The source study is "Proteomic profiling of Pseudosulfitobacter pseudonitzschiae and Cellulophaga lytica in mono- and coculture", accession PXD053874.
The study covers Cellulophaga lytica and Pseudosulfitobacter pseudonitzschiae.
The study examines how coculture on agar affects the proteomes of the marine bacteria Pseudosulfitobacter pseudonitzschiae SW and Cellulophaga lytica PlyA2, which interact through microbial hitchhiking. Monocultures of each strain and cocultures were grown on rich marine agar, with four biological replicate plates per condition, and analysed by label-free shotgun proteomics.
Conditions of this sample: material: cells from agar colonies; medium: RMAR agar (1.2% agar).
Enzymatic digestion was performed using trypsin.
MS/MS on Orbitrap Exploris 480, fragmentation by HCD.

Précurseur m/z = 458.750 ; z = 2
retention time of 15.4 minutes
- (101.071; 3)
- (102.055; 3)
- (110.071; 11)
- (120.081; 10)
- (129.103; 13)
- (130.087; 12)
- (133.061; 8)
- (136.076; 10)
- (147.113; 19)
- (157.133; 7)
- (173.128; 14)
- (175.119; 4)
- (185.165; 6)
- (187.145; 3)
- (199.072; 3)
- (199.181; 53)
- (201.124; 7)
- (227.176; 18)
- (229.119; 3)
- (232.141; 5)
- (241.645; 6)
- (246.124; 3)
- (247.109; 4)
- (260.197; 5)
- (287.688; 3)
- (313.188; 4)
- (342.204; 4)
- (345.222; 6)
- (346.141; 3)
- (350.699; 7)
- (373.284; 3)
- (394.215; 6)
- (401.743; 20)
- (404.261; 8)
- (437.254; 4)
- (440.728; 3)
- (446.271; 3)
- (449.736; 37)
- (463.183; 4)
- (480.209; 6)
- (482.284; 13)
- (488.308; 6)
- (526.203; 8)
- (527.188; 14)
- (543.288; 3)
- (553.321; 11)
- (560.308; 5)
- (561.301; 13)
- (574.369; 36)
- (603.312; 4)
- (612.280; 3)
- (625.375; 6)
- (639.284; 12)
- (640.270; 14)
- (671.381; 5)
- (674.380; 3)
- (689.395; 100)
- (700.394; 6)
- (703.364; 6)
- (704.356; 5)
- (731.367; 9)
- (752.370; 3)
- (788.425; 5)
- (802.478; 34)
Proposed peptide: QYHDLLK
P(correct): 99%
Formula: C42H65N11O12; Theoretical neutral mass: 915.4814 Da; Explained intensity: 27%; Cleavages seen: 6 of 6; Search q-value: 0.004; Protein: Thymidylate synthase (thyA, F0RD72); Species: Cellulophaga lytica
Ions assigned: 101.071 a1, 110.071 immonium H, 129.103 y1-18, 130.087 y1-17, 136.076 immonium Y, 147.113 y1, 260.197 y2, 313.188 y5(2+), 373.284 y3, 449.736 p-18(2+), 488.308 y4, 526.203 b4-18, 527.188 b4-17, 625.375 y5, 639.284 b5-18, 640.270 b5-17, 752.370 b6-18, 788.425 y6
Probably mixed in: ILDGITRK, 2+, precursor 458.29. Ions: 227.176 b2, 342.204 b3, 404.261 y3, 574.369 y5, 689.395 y6, 802.478 y7